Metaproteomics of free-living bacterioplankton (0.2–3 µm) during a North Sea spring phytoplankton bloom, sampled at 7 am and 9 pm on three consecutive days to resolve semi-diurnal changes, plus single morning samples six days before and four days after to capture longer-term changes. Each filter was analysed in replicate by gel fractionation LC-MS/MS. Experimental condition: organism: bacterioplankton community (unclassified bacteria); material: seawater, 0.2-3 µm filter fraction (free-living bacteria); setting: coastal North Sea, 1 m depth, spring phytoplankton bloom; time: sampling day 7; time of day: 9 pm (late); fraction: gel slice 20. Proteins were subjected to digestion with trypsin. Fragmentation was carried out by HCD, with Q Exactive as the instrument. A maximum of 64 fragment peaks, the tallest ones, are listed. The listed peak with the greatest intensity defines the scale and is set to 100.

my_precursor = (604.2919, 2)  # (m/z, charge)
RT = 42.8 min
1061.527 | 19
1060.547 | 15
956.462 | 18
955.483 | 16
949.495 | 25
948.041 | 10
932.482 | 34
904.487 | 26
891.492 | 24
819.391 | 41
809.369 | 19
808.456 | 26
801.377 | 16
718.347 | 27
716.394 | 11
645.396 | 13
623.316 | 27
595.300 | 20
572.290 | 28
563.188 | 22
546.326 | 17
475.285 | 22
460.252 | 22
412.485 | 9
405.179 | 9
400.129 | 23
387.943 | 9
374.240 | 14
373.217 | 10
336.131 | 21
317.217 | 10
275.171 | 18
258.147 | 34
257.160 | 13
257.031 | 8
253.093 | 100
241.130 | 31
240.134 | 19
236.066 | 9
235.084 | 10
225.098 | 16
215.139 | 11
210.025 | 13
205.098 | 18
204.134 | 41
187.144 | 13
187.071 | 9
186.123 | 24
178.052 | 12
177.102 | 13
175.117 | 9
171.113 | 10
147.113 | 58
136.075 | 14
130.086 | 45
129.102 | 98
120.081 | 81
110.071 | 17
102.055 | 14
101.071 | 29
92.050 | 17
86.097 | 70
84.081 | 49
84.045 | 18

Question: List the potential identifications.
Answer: DHM[Oxidation]YVATGLGK
ID confidence: 0.99

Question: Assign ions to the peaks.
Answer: 84.081 (imm K-NH3), 86.097 (imm L/I), 110.071 (imm H), 129.102 (y1-H2O), 130.086 (y1-NH3), 136.075 (imm Y), 147.113 (y1), 186.123 (y2-H2O), 204.134 (y2), 225.098 (a2), 235.084 (b2-H2O), 253.093 (b2), 317.217 (y3), 336.131 (b3-CH4SO), 374.240 (y4), 400.129 (b3), 475.285 (y5), 546.326 (y6), 563.188 (b4), 572.290 (parent-CH4SO^2), 645.396 (y7), 808.456 (y8), 891.492 (y9-CH4SO), 955.483 (y9)

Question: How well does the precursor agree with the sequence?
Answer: Calculated m/z 604.2924 implies an error of -0.9 ppm.